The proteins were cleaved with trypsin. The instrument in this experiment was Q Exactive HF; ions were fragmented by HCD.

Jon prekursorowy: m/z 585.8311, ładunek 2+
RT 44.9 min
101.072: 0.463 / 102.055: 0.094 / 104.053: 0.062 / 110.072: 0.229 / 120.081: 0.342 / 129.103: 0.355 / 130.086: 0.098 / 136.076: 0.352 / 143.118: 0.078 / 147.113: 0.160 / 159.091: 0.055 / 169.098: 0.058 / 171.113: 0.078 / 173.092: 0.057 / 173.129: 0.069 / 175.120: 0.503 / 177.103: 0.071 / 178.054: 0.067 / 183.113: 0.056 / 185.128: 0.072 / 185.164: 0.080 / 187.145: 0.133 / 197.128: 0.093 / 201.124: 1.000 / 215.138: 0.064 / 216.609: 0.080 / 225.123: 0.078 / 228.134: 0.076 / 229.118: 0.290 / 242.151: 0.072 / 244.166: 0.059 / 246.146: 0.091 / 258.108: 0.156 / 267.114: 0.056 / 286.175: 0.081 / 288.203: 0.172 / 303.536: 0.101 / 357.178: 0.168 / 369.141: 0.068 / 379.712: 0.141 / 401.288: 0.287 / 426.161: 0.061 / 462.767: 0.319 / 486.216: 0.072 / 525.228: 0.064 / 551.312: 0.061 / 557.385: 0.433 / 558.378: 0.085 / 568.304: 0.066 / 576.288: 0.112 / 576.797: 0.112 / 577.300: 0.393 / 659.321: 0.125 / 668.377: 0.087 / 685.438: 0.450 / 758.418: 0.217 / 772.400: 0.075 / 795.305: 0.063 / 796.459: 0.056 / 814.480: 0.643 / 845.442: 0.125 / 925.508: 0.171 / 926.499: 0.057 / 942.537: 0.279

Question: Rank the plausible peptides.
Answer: DLQEQGVLIR - 0.99

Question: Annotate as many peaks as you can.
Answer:
101.072	imm(Q)
102.055	imm(E)
175.120	y1
201.124	a2
229.118	b2
242.151	int LQ
258.108	int QE
288.203	y2
357.178	b3
401.288	y3
462.767	y8-H2O^2
486.216	b4
557.385	y5
685.438	y6
814.480	y7
925.508	y8-NH3
942.537	y8

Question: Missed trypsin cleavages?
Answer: None.

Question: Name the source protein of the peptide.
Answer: Valine--tRNA ligase (valS, A0ABT6TDE8, Cohnella hashimotonis), residues 333 to 342.

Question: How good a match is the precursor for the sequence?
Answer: Against the calculated m/z of 585.8275, the error is +6.2 ppm.

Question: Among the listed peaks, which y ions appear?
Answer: y1, y2, y3, y5, y6, y7 and y8.